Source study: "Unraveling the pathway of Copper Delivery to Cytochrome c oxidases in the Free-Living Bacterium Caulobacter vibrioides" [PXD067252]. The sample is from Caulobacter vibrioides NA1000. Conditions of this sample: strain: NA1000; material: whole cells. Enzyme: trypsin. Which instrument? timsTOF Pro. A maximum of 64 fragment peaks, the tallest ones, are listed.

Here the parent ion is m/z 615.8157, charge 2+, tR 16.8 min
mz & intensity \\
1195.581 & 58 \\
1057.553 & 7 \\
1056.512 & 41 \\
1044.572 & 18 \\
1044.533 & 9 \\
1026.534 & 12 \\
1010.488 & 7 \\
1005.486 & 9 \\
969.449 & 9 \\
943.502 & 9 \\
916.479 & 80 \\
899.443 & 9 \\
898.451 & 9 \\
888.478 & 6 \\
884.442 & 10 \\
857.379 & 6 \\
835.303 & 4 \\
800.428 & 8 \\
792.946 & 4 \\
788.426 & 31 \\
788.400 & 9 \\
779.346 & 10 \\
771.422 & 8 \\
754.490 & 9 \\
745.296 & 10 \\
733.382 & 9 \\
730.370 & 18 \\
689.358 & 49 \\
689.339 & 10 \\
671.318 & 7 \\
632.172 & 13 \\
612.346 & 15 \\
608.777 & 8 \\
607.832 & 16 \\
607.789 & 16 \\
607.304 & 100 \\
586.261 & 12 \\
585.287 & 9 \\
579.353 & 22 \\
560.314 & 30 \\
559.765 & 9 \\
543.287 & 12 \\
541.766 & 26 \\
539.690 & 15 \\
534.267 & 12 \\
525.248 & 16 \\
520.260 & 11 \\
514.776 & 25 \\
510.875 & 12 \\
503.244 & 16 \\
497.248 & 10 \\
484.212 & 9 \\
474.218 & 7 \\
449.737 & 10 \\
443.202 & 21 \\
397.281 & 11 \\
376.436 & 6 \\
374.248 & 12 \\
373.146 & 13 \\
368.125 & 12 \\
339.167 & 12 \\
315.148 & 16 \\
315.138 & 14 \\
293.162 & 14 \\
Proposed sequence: WQQVEADKAR (0.99)
Modifications: none
Theoretical neutral mass: 1229.6153 Da
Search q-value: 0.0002
Protein match: Trigger factor (tig, B8GX17)
Residues: 321-330
Precursor neutral mass: 1229.617 Da
Termini: one end was not made by the enzyme
Order taken from the database: A6-D7, K8-A9
Fragment ions: 315.148 -> b2; 374.248 -> y3; 443.202 -> b3; 449.737 -> y8-H2O(2+); 525.248 -> b4-NH3; 543.287 -> y5-NH3; 560.314 -> y5; 607.304 -> prec-NH3(2+); 671.318 -> b5; 689.358 -> y6; 788.426 -> y7; 857.379 -> b7; 899.443 -> y8-NH3; 916.479 -> y8; 1026.534 -> y9-H2O; 1044.533 -> y9; 1056.512 -> b9